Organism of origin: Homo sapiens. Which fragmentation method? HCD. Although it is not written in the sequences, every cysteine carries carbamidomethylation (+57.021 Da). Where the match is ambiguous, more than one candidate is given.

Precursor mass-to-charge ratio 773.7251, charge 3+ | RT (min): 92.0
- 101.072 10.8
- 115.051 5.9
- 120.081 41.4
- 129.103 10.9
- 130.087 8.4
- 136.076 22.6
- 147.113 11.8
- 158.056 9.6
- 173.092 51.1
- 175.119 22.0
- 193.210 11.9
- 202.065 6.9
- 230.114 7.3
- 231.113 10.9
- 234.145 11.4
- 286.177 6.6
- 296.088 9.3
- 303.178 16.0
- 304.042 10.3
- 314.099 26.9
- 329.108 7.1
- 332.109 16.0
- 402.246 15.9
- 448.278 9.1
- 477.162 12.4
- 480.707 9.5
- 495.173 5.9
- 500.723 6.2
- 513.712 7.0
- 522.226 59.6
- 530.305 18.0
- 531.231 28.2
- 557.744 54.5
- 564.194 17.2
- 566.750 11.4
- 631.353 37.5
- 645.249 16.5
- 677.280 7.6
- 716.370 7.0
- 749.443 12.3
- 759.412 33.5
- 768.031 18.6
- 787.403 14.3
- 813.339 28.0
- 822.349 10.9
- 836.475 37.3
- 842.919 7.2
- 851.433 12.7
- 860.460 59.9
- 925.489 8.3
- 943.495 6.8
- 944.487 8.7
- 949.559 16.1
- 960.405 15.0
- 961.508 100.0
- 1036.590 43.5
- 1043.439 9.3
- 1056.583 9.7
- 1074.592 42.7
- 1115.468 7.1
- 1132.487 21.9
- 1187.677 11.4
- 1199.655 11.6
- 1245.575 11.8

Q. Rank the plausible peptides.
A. (carb)-NEDKDPAFTALLTTQTQVQR
Probability: 0.99
Close rivals: none in contention

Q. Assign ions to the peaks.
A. 101.072 = immonium Q, 120.081 = immonium F, 158.056 = b1, 173.092 = internal TA, 175.119 = y1, 230.114 = internal TQ, 286.177 = internal TAL, 303.178 = y2, 402.246 = y3, 480.707 = b8^2, 522.226 = b9-18^2, 530.305 = y4, 531.231 = b9^2, 557.744 = b10-18^2, 566.750 = b10^2, 631.353 = y5, 645.249 = b5, 759.412 = y6, 813.339 = b7, 860.460 = y7, 943.495 = y8-18, 944.487 = y8-17, 960.405 = b8, 961.508 = y8, 1043.439 = b9-18, 1056.583 = y9-18, 1074.592 = y9, 1115.468 = b10-17, 1132.487 = b10, 1187.677 = y10, 1245.575 = b11

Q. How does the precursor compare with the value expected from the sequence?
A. Against the calculated m/z of 773.7240, the error is +1.4 ppm.

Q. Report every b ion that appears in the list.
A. b1, b5, b7, b8, b9, b10 and b11.